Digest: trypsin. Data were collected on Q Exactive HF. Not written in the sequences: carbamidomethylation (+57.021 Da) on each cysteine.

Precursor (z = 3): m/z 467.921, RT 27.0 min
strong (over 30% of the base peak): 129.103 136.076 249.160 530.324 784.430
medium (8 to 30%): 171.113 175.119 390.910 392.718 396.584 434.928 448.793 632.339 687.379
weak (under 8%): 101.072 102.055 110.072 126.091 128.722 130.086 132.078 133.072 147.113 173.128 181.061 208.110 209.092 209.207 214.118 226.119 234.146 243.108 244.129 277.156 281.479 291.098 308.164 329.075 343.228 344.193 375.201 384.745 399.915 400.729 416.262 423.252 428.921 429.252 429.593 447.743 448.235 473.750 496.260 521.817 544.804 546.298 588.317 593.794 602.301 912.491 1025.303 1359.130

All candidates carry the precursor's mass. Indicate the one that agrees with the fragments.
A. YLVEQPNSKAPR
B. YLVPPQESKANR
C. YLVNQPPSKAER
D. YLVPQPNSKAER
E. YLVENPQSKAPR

It's C: YLVNQPPSKAER.

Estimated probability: 0.99
Ion assignments: 175.119 is y1 +R, 375.201 is y3 +AE, 687.379 is y6 +PSK, 344.193 is y6++, 784.430 is y7 +P, 392.718 is y7++, 912.491 is y8 +Q, 277.156 is b2 +YL, 447.743 is y8-H2O++, 448.235 is y8-NH3++, 249.160 is a2, 214.118 is VN internal, 226.119 is QP internal, 243.108 is NQ internal, 101.072 is Q immonium, 102.055 is E immonium, 136.076 is Y immonium